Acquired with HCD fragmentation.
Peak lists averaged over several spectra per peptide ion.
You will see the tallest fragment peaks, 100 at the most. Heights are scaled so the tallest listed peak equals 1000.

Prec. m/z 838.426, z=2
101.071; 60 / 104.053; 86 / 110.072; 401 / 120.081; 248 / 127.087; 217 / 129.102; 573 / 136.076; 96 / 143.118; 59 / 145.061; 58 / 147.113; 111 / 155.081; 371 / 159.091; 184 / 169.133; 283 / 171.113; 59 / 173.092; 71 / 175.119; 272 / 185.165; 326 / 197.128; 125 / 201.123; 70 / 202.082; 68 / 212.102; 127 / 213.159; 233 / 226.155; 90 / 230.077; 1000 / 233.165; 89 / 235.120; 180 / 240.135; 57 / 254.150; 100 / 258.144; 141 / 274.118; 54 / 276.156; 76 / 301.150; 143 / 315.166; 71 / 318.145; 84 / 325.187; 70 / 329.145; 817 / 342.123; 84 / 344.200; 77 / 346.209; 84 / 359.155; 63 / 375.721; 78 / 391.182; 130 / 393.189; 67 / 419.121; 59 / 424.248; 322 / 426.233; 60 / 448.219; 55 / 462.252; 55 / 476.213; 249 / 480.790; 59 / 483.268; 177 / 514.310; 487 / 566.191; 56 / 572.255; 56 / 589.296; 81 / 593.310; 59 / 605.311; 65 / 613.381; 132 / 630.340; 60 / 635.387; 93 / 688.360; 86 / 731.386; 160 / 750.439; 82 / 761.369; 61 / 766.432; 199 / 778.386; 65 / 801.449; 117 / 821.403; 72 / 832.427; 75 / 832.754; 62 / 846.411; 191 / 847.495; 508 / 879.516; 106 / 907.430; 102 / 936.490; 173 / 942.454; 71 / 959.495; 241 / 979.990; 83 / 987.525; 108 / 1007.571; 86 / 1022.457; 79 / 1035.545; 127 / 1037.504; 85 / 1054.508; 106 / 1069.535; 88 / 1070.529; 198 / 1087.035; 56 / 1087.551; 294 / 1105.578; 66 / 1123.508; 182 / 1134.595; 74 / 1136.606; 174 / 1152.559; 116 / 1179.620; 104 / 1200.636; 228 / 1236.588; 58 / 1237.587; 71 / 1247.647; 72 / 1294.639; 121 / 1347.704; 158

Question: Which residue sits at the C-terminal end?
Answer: Lysine, written K.

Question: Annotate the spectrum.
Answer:
147.113  y1+ +K
346.209  y3+ +AQ
483.268  y4+ +H
630.340  y5+ +F
731.386  y6+ +T
846.411  y7+ +D
959.495  y8+ +L
1087.551  y9+ +Q
1200.636  y10+ +I
1347.704  y11+ +F
230.077  b2+ +DN
329.145  b3+ +V
476.213  b4+ +F
589.296  b5+ +I
129.102  y1-H2O+
258.144  y2-NH3+
1069.535  y9-H2O+
1070.529  y9-NH3+
202.082  a2+
301.150  a3+
448.219  a4+
101.071  imm(Q)
110.072  imm(H)
120.081  imm(F)

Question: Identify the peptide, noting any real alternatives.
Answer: DNVFIQLDTFHAQK
Probability: 99%

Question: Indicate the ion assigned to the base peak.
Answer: m/z 230.077, ion b2+, the first 2 residues (DN), charge 1+.

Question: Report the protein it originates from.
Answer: 2-oxo-tetronate isomerase (otnI, Q46891), residues 171 to 184.

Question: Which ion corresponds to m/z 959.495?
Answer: Peak m/z 959.495 -> y8+: the last 8 residues (LDTFHAQK), charge 1+.

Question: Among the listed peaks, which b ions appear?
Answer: b2, b3, b4 and b5.